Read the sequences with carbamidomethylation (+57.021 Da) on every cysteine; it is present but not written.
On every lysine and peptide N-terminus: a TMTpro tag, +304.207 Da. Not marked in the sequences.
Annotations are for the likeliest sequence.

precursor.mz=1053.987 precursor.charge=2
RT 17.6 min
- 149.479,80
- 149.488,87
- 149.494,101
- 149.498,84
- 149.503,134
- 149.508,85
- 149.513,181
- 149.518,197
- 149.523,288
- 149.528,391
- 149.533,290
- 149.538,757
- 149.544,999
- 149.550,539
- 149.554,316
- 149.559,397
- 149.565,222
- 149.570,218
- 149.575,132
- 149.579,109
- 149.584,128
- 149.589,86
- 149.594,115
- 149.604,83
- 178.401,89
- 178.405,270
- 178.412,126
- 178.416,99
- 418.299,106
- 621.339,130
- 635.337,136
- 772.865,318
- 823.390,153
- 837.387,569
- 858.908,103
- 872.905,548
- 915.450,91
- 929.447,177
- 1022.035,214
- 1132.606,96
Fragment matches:
b1: 418.299
b8: 1132.606
b9++: 635.337
b11++: 772.865
b12++: 837.387
b13++: 872.905
b14++: 929.447
First choice: IGTHNGTFHCDEALAC - 80% or anything else - 20%

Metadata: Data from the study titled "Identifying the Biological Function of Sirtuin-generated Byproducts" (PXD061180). Species sampled: Homo sapiens. Protein digestion was performed with trypsin. Spectra were acquired by HCD fragmentation; the instrument was Orbitrap Fusion Lumos.